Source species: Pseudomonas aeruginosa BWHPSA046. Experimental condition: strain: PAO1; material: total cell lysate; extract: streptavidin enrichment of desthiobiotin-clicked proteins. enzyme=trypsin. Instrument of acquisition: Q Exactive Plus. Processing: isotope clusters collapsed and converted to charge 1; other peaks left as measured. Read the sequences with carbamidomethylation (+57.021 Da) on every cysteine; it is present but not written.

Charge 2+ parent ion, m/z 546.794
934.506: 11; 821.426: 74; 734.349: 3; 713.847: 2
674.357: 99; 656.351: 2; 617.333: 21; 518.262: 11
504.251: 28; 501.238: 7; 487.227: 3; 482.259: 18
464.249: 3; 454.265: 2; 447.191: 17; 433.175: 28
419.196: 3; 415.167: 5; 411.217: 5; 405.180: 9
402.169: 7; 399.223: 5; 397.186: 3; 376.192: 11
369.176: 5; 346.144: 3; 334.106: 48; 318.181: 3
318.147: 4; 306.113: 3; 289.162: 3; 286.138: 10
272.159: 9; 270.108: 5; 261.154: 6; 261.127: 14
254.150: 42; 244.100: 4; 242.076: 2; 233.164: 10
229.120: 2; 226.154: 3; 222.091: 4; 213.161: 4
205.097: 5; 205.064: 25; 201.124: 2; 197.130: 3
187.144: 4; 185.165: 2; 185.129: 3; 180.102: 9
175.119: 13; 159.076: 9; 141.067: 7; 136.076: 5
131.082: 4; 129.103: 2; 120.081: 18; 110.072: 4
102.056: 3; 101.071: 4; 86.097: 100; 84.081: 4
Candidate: GTLFGLQSGGR
Estimated probability: 99%
Chemical formula: C47H77N15O15 | Calculated monoisotopic mass: 1091.5724 Da | Share of listed intensity explained: 60% | Bonds covered: 8 of 10 | Observed mass: 1091.573 Da
Matched peaks: L/I immonium = 86.10, y7 = 674.36, y8 = 821.43, b3-H2O = 254.15, y5 = 504.25, y6 = 617.33, F immonium = 120.08, y1 = 175.12, y4 = 376.19, y9 = 934.51, b3 = 272.16, b2 = 159.08, b2-H2O = 141.07, internal FG = 205.10, y8++ = 411.22, a2 = 131.08, Q immonium = 101.07, y5-NH3 = 487.23, internal LFG = 318.18, y3 = 289.16, y7-H2O = 656.35